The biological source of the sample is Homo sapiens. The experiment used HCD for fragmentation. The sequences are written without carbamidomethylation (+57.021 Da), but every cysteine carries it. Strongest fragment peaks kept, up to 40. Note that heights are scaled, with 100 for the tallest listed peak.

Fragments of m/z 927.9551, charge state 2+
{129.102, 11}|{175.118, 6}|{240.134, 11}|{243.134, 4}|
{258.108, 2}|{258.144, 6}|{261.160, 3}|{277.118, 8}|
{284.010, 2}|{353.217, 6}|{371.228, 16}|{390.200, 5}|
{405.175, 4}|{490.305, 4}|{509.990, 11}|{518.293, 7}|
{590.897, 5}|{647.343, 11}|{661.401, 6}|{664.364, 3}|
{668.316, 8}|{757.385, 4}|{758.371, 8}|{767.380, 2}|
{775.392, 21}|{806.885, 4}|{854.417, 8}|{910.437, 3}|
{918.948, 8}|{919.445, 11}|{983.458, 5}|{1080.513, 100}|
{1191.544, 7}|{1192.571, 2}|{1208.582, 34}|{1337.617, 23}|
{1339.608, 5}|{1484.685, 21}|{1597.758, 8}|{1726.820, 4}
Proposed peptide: KEIFEQPESVFNTMR
Confidence: 0.99
Mods: none
Molecular formula: C82H127N21O26S
Mass error: -1.4 ppm
Intensity explained: 88%
Precursor neutral mass: 1853.896 Da
What each peak is:
m/z 175.118: y1
m/z 240.134: b2-H2O
m/z 243.134: EI internal
m/z 258.108: EQ internal
m/z 258.144: b2
m/z 261.160: IF internal
m/z 277.118: FE internal
m/z 353.217: b3-H2O
m/z 371.228: b3
m/z 390.200: EIF internal
m/z 405.175: FEQ internal
m/z 490.305: a4
m/z 518.293: b4
m/z 647.343: b5
m/z 668.316: y5
m/z 757.385: b6-H2O
m/z 758.371: b6-NH3
m/z 767.380: y6
m/z 775.392: b6
m/z 854.417: y7
m/z 918.948: prec-H2O²⁺
m/z 919.445: prec-NH3²⁺
m/z 983.458: y8
m/z 1080.513: y9
m/z 1191.544: y10-NH3
m/z 1208.582: y10
m/z 1337.617: y11
m/z 1484.685: y12
m/z 1597.758: y13
m/z 1726.820: y14